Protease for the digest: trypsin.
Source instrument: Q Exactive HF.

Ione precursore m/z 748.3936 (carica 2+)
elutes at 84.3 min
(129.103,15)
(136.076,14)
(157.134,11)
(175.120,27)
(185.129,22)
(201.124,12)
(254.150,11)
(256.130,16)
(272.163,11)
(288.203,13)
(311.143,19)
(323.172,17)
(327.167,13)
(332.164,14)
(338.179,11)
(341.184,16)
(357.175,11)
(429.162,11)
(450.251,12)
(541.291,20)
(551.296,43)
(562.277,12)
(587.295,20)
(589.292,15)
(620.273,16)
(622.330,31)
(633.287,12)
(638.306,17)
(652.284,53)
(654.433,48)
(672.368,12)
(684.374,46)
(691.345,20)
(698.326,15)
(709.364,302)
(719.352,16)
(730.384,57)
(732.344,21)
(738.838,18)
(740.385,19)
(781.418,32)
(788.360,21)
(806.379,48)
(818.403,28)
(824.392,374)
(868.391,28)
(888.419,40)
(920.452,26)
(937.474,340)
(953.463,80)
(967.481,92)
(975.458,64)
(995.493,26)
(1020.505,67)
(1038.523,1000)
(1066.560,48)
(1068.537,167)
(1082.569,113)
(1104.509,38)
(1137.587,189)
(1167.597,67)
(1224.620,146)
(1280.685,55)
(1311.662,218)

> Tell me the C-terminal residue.
That is arginine (R).

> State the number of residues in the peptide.
Number of residues: 14.

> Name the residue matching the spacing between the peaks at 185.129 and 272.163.
The residue matching the gap of 87.034 is serine (S), residue mass 87.032.

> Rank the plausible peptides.
LASSVTLDSATFQR
Probability: 0.99
Other contenders: none

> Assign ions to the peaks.
y9 at 1038.52 | y7 at 824.39 | y8 at 937.47 | y6 at 709.36 | y12 at 1311.66 | y10 at 1137.59 | y11 at 1224.62 | y9-H2O at 1020.51 | y7-H2O at 806.38 | y4 at 551.30 | y5 at 622.33 | y1 at 175.12 | y8-NH3 at 920.45 | b2 at 185.13 | y6-H2O at 691.35 | b6-H2O at 541.29 | b4-H2O at 341.18 | y3 at 450.25 | internal-VT at 201.12 | b3 at 272.16 | b3-H2O at 254.15 | a2 at 157.13

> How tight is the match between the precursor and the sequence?
The theoretical value, m/z 748.3912, yields a relative error of +3.2 ppm.

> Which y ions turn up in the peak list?
y1, y3, y4, y5, y6, y7, y8, y9, y10, y11 and y12.

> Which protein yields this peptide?
Beta-adaptin-like protein, putative (BN1205_080390, A0A0F7V6L4, Toxoplasma gondii), residues 766 to 779 (other genes whose proteins hold it: 1).

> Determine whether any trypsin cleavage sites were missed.
There are none.